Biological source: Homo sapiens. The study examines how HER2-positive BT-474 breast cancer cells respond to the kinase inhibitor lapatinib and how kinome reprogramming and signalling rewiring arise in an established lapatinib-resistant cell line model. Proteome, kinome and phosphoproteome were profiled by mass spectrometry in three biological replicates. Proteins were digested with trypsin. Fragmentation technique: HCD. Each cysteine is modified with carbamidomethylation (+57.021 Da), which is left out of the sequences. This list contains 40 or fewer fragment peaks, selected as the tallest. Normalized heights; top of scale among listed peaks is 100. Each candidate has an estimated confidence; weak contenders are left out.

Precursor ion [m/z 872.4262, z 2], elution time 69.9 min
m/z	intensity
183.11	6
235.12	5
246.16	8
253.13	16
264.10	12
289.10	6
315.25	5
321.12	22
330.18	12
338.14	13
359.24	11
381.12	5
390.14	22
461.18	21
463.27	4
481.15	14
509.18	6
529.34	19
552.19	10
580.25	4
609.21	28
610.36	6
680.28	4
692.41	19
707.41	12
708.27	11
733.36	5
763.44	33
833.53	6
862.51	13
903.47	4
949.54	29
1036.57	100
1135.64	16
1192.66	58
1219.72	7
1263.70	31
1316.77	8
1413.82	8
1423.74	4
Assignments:
- 246.16: y2
- 359.24: y3
- 529.34: y5
- 692.41: y6
- 763.44: y7
- 862.51: y8
- 949.54: y9
- 1036.57: y10
- 1135.64: y11
- 1192.66: y12
- 1263.70: y13
- 1423.74: y14
- 264.10: b2
- 321.12: b3
- 481.15: b4
- 552.19: b5
- 609.21: b6
- 708.27: b7
- 680.28: a7
- 289.10: internal GCA
- 381.12: internal YGC
Likeliest peptide: [+43.0058]-GYGCAGVSSVAYGLLAR - firm
Modified residues: carbamylation on the N-terminus
Elemental formula: C75H118N22O24S
Calculated monoisotopic mass: 1742.8410 Da
Mass error: -1.8 ppm
Explained intensity: 73%
Precursor neutral mass: 1742.838 Da
Residues whose order the peaks leave open: G1-Y2, G13-L14, A16-R17